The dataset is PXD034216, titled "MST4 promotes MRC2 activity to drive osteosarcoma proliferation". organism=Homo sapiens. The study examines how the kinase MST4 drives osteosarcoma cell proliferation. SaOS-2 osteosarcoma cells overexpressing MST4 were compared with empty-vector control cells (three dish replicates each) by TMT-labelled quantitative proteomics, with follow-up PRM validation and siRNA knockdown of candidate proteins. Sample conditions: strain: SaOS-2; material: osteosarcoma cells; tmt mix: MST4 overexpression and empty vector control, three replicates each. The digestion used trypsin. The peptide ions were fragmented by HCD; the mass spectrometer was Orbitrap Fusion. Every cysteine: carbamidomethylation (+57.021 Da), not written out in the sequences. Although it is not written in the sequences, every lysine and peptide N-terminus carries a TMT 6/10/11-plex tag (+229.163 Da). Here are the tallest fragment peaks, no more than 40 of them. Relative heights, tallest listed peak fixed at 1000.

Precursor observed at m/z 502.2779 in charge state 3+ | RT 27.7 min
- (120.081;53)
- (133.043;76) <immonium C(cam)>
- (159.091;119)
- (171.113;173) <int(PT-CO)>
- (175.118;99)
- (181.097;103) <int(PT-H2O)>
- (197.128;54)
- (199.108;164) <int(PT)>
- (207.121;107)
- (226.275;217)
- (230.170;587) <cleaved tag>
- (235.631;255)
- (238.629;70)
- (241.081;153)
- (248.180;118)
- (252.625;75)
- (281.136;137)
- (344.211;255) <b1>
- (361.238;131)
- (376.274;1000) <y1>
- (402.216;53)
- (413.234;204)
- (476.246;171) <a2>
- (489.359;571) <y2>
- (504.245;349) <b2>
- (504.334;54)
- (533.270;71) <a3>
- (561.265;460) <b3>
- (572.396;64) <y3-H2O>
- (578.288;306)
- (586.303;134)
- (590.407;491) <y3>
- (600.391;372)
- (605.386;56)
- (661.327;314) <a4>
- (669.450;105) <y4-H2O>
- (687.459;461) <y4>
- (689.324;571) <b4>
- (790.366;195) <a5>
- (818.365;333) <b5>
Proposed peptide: NCGQEPTLK (99%)
Mass error: -0.2 ppm; Backbone bonds with an ion: 8 of 8; Protein's organism: Homo sapiens; Residues whose order the peaks leave open: none